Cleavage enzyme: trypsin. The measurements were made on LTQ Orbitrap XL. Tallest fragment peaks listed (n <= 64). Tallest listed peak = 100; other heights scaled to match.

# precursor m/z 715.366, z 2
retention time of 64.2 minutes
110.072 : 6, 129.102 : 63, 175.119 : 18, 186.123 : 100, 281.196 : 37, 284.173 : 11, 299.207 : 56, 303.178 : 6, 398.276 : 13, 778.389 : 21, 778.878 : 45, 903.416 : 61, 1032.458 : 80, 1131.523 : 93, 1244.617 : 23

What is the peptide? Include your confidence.
GKIVEGDDALEQR, firm

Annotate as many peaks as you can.
- 175.119: y1
- 186.123: b2
- 281.196: b3-H2O
- 299.207: b3
- 303.178: y2
- 398.276: b4
- 903.416: y8
- 1032.458: y9
- 1131.523: y10
- 1244.617: y11

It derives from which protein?
Mannosyltransferase (PP_1780, Q88LZ6), residues 768 to 780.